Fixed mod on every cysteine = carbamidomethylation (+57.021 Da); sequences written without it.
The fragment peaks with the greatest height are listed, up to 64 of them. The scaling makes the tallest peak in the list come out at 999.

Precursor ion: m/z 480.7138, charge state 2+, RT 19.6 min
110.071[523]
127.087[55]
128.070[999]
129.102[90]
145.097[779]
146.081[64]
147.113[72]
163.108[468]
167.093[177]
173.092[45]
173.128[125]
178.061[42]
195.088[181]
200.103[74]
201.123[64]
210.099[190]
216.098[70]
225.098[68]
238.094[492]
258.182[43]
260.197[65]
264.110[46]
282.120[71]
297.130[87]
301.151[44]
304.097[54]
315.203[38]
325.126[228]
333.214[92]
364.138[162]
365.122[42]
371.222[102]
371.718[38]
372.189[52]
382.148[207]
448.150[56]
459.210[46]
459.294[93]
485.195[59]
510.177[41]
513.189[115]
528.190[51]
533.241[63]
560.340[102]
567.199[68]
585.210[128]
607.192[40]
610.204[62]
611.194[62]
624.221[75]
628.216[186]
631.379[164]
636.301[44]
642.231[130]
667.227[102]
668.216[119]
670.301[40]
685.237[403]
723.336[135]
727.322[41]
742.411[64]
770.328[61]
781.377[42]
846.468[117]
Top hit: HQSCDVSK
Certainty: more likely than not
Marked peaks: 147.113 = y1+; 333.214 = y3+; 513.189 = b4+; 628.216 = b5+; 129.102 = y1-H2O+; 315.203 = y3-H2O+; 610.204 = b5-H2O+; 611.194 = b5-NH3+; 485.195 = a4+; 110.071 = imm. H

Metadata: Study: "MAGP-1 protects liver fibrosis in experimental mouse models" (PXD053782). Biological source: Mus musculus. Recorded for this sample: material: liver extracellular matrix scaffold; genotype: wild type (Mfap2+/+ littermate); treatment: carbon tetrachloride (CCl4) injection; time: 8 weeks of CCl4; extract: decellularized insoluble matrix, in-solution digest. Proteins were subjected to digestion with trypsin. Spectra were acquired by HCD fragmentation; the instrument was LTQ Orbitrap Elite.